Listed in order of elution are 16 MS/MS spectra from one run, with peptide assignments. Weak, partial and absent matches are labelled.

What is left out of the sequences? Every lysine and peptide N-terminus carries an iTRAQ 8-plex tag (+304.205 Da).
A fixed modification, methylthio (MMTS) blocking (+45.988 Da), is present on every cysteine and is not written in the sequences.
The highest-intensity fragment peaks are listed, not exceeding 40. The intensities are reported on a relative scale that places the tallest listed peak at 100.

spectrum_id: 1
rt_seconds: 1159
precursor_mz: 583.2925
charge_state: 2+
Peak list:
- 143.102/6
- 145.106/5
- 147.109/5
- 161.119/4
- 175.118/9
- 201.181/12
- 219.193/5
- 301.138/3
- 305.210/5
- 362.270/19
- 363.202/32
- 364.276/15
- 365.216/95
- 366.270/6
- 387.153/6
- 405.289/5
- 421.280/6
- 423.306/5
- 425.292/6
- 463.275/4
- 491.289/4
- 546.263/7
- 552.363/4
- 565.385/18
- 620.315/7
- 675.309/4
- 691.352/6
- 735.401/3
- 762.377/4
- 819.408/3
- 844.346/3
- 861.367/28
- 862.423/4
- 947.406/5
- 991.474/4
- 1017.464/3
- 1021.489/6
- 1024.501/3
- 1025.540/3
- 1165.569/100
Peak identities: 175.118 (y1) | 546.263 (y6) | 675.309 (y7) | 620.315 (b3) | 691.352 (b4) | 819.408 (b6) | 991.474 (b8) | 463.275 (a2) | 1165.569 (p) | 305.210 (intact tag)
Best candidate: GEEAAGGDR
Match confidence: strong, 90%
Other possibilities: -

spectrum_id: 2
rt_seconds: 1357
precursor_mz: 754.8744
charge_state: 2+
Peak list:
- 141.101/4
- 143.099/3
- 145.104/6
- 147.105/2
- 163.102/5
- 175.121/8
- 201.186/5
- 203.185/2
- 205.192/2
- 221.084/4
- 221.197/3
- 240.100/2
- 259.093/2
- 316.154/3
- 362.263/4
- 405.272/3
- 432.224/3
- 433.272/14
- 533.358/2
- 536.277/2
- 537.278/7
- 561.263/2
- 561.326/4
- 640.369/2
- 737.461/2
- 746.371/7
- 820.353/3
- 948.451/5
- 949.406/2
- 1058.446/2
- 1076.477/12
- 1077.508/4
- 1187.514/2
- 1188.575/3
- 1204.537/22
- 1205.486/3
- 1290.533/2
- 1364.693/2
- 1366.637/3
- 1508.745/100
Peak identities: 175.121 (y1) | 432.224 (y3) | 561.263 (y4) | 820.353 (y6) | 1076.477 (y8) | 433.272 (b1) | 561.326 (b2) | 1188.575 (b7-NH3) | 405.272 (a1) | 746.371 (p-NH3++) | 1508.745 (p)
Best candidate: QQQQMEQER
Match confidence: very strong, 99%
Other possibilities: -

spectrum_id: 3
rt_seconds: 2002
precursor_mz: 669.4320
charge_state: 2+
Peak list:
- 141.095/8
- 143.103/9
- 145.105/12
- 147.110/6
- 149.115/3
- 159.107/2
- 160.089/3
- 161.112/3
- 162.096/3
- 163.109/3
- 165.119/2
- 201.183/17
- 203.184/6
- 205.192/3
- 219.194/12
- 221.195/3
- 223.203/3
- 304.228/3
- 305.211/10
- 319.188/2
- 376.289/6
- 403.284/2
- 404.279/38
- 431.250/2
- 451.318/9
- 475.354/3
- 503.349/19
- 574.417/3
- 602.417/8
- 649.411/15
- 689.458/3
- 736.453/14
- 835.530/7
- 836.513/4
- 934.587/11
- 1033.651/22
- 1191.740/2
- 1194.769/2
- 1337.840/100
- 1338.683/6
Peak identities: 451.318 (y1) | 649.411 (y3) | 736.453 (y4) | 835.530 (y5) | 934.587 (y6) | 404.279 (b1) | 503.349 (b2) | 602.417 (b3) | 689.458 (b4) | 376.289 (a1) | 475.354 (a2) | 574.417 (a3) | 305.211 (intact tag)
Best candidate: VVVSPTK
Match confidence: very strong, 98%
Other possibilities: -

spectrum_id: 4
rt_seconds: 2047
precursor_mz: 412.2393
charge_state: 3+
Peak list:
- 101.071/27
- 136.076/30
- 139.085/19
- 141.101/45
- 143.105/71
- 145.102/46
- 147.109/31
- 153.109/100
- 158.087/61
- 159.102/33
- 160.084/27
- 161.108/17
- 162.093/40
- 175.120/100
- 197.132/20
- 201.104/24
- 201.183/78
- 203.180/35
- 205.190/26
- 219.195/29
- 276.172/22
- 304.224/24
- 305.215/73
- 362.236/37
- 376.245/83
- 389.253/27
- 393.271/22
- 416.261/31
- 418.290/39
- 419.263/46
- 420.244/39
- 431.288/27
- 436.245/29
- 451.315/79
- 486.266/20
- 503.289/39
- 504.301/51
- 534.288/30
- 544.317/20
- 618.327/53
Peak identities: 175.120 (y1) | 389.253 (y3) | 503.289 (y4) | 618.327 (y5) | 376.245 (b1) | 504.301 (b2) | 486.266 (y4-NH3) | 101.071 (immonium Q)
Best candidate: AQIDNLTR
Match confidence: very strong, 99%
Other possibilities: -

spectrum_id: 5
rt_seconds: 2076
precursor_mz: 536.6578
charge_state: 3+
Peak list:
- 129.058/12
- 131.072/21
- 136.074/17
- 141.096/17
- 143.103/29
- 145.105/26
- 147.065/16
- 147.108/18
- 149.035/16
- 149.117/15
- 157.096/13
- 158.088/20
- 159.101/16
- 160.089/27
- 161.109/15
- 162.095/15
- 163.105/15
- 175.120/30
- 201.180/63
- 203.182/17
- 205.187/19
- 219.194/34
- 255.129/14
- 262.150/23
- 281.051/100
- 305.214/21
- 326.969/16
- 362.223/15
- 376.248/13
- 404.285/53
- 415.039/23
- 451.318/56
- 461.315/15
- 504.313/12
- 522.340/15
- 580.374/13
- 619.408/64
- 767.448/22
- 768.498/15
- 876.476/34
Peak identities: 451.318 (y1) | 619.408 (y3) | 404.285 (b1) | 876.476 (b5) | 305.214 (intact tag)
Best candidate: VTENQIPAK
Match confidence: strong, 95%
Other possibilities: -

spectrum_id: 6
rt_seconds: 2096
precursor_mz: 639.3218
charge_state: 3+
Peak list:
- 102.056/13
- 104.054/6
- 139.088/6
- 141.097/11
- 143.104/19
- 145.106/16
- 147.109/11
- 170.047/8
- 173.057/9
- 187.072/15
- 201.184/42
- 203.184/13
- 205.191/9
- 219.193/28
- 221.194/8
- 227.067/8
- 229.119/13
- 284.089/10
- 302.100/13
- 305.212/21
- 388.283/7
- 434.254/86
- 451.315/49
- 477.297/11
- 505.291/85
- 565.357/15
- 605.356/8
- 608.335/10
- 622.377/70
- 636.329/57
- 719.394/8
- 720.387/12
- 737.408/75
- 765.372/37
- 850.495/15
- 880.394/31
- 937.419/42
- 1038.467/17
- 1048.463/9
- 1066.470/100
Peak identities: 451.315 (y1) | 565.357 (y2) | 622.377 (y3) | 737.408 (y4) | 850.495 (y5) | 434.254 (b1) | 505.291 (b2) | 636.329 (b3) | 765.372 (b4) | 880.394 (b5) | 937.419 (b6) | 1066.470 (b7) | 605.356 (y3-NH3) | 719.394 (y4-H2O) | 720.387 (y4-NH3) | 1048.463 (b7-H2O) | 477.297 (a2) | 608.335 (a3) | 1038.467 (a7) | 173.057 (internal DG) | 187.072 (internal GE) | 229.119 (internal ID) | 104.054 (immonium M) | 305.212 (intact tag)
Best candidate: EAMEDGEIDGNK
Match confidence: very strong, 99%
Other possibilities: -

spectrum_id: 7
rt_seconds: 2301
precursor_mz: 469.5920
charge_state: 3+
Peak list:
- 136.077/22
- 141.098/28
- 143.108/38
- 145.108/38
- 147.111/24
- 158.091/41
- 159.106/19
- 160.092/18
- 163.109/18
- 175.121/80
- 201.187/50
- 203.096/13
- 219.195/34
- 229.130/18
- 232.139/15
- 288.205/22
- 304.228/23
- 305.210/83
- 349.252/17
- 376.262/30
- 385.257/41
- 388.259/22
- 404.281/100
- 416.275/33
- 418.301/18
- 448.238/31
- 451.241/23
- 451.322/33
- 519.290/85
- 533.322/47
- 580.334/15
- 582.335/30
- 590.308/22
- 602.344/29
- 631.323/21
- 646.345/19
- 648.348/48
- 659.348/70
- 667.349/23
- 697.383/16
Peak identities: 175.121 (y1) | 288.205 (y2) | 385.257 (y3) | 646.345 (y5) | 404.281 (b1) | 533.322 (b2) | 158.091 (y1-NH3) | 582.335 (y5-CH4SO)
Best candidate: VELDNM(ox)PLR
Match confidence: very strong, 98%
Other possibilities: -

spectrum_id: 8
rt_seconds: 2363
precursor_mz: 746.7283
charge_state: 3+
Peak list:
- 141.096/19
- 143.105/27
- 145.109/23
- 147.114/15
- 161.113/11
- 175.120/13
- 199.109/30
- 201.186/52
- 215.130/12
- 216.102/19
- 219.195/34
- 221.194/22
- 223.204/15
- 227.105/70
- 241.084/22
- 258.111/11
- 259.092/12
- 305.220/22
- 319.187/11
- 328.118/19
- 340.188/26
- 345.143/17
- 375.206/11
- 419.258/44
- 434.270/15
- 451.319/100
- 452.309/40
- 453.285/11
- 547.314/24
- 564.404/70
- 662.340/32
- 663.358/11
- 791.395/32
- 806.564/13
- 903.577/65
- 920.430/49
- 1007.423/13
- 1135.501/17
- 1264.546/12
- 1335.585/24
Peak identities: 451.319 (y1) | 564.404 (y2) | 903.577 (y5) | 419.258 (b1) | 547.314 (b2) | 662.340 (b3) | 791.395 (b4) | 920.430 (b5) | 1135.501 (b7) | 1264.546 (b8) | 1335.585 (b9) | 241.084 (internal EE-H2O) | 258.111 (internal QE) | 259.092 (internal EE) | 340.188 (internal PEL) | 345.143 (internal ESQ)
Best candidate: NQDEESQEAPELLK
Match confidence: very strong, 99%
Other possibilities: -

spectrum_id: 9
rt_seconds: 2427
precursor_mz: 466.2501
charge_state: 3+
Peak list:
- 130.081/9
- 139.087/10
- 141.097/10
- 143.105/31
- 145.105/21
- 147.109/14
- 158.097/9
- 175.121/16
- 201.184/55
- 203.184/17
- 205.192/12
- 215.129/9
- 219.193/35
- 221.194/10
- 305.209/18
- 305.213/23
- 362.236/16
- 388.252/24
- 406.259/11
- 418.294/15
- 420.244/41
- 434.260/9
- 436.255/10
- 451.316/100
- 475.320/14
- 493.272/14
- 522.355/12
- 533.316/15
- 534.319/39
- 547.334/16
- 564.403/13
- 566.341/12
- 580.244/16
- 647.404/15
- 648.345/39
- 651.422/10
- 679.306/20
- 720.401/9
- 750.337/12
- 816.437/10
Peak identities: 175.121 (y1) | 580.244 (y4) | 679.306 (y5) | 750.337 (y6) | 406.259 (b1) | 534.319 (b2) | 647.404 (b3) | 305.213 (intact tag)
Best candidate: TQLAVCQQR
Match confidence: very strong, 99%
Other possibilities: -

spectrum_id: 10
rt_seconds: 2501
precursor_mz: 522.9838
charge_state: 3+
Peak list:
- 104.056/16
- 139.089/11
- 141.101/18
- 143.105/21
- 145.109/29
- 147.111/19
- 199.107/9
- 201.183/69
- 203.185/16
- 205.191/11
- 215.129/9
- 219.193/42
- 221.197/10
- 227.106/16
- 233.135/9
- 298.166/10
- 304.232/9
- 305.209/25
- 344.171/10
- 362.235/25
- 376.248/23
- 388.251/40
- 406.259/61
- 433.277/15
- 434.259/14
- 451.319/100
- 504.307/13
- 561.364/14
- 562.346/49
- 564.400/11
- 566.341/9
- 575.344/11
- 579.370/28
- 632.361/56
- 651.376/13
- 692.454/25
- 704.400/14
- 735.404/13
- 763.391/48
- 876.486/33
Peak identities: 451.319 (y1) | 566.341 (y2) | 433.277 (b1)
Best candidate: QIENIVDK
Match confidence: weak, 55%
Other possibilities: -

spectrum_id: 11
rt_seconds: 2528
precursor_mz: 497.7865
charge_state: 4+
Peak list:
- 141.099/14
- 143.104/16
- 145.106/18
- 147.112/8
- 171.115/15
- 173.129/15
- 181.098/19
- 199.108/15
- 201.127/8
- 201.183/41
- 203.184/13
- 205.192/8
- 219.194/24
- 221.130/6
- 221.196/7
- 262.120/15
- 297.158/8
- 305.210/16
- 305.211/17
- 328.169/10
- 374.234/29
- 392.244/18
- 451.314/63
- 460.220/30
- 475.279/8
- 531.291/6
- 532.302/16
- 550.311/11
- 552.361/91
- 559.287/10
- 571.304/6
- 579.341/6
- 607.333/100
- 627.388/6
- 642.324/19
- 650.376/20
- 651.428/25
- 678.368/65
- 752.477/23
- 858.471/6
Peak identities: 451.314 (y1) | 552.361 (y2) | 651.428 (y3) | 752.477 (y4) | 392.244 (b1) | 550.311 (b3) | 607.333 (b4) | 678.368 (b5) | 475.279 (b2-H2O) | 532.302 (b3-H2O) | 650.376 (a5) | 199.108 (internal PT) | 559.287 (internal PTFNV) | 305.210 (intact tag)
Best candidate: STGGAPTFNVTVTK
Match confidence: very strong, 99%
Other possibilities: -

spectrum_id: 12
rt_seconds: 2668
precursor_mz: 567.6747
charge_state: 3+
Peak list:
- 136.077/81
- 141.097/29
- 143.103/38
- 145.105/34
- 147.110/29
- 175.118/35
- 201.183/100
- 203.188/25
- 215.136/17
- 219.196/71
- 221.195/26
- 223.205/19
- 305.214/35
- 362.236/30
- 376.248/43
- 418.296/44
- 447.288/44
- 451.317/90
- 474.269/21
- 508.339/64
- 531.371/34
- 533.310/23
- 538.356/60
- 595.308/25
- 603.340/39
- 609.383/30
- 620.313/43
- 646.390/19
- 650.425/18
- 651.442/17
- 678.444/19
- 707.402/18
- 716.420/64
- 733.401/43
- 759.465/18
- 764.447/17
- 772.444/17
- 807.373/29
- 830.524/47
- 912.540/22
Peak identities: 451.317 (y1) | 650.425 (y3) | 418.296 (b1) | 531.371 (b2) | 678.444 (b3) | 305.214 (intact tag)
Best candidate: LLFSNTAAQK
Match confidence: moderate, 65%
Other possibilities: GKMRSASSLR [very weak, 5%]

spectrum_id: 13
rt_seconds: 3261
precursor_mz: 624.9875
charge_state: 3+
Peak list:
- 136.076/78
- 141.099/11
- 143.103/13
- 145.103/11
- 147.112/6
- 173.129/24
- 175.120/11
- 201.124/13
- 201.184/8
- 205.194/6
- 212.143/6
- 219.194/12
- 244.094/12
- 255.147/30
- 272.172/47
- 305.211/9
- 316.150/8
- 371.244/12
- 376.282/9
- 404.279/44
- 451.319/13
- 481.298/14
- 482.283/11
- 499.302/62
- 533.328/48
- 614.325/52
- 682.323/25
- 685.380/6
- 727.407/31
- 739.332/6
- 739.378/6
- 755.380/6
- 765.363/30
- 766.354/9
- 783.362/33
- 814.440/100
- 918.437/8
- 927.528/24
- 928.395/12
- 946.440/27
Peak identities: 175.120 (y1) | 272.172 (y2) | 371.244 (y3) | 499.302 (y4) | 614.325 (y5) | 727.407 (y6) | 814.440 (y7) | 927.528 (y8) | 404.279 (b1) | 533.328 (b2) | 682.323 (b3) | 783.362 (b4) | 946.440 (b5) | 255.147 (y2-NH3) | 765.363 (b4-H2O) | 376.282 (a1) | 755.380 (a4) | 918.437 (a5) | 173.129 (internal IS-CO) | 201.124 (internal IS) | 244.094 (internal DQ) | 316.150 (internal SID) | 136.076 (immonium Y)
Best candidate: VECTYISIDQVPR
Match confidence: very strong, 99%
Other possibilities: -

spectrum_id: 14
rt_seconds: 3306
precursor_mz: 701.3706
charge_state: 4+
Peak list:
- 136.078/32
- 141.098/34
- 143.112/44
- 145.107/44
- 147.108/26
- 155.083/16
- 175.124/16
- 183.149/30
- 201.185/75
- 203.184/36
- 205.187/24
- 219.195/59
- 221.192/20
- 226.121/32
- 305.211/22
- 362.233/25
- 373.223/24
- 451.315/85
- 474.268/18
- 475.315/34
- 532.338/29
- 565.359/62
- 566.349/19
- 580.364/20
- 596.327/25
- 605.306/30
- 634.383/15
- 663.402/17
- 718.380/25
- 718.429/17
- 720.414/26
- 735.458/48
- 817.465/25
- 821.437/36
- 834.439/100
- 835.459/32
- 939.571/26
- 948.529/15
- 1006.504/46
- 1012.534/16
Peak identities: 451.315 (y1) | 565.359 (y2) | 735.458 (y4) | 362.233 (b1) | 475.315 (b2) | 532.338 (b3) | 834.439 (b6) | 718.429 (y4-NH3) | 305.211 (intact tag)
Best candidate: GIGMGNIGPAGM(ox)GMEGIGFGINK
Match confidence: weak, 45%
Other possibilities: GIGMGNIGPAGMGM(ox)EGIGFGINK [weak, 45%]

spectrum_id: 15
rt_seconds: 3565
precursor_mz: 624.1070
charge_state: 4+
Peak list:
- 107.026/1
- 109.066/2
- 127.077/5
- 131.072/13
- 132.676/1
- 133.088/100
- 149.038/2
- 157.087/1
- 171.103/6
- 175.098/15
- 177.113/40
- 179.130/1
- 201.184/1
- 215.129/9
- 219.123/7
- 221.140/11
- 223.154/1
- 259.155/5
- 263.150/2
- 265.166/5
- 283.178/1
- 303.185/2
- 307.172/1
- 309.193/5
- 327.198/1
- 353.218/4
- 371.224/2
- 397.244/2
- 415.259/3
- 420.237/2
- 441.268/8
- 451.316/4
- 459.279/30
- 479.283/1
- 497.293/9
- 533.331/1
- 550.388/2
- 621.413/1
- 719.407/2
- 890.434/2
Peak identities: 451.316 (y1) | 550.388 (y2) | 621.413 (y3) | 420.237 (b1) | 533.331 (b2) | 890.434 (b6)
Best candidate: DIGEGNLSTAAAAALAAAAVK
Match confidence: strong, 90%
Other possibilities: -

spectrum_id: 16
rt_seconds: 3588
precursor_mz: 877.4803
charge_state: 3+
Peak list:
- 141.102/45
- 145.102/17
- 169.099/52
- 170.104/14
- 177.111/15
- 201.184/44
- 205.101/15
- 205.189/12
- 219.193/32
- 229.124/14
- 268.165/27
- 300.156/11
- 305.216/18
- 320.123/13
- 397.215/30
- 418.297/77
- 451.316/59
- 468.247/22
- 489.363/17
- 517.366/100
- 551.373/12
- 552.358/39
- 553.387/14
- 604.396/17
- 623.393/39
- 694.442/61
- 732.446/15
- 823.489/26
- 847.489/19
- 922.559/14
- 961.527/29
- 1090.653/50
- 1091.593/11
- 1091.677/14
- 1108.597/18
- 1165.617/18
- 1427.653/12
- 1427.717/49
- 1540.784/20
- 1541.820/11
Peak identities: 451.316 (y1) | 552.358 (y2) | 623.393 (y3) | 694.442 (y4) | 823.489 (y5) | 922.559 (y6) | 1090.653 (y8) | 418.297 (b1) | 517.366 (b2) | 604.396 (b3) | 732.446 (b4) | 847.489 (b5) | 961.527 (b6) | 1108.597 (b7) | 1165.617 (b8) | 1427.717 (b10) | 1540.784 (b11) | 489.363 (a2) | 141.102 (internal PA-CO) | 169.099 (internal PA) | 268.165 (internal PAV) | 300.156 (internal AVE) | 320.123 (internal GFD) | 468.247 (internal PAVEA) | 305.216 (intact tag) | 170.104 (internal PA isotope)
Best candidate: LVSQDNFGFDLPAVEAATK
Match confidence: very strong, 99%
Other possibilities: -

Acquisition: Sample: Homo sapiens. Cell lysate proteins digested and fractionated (apparently cation exchange, CEX fractions); 85 min LC gradient on a TripleTOF 5600. Sample conditions: strain: Calu-3; material: cells. Enzymatic digestion was performed using trypsin. Instrument | TripleTOF 5600.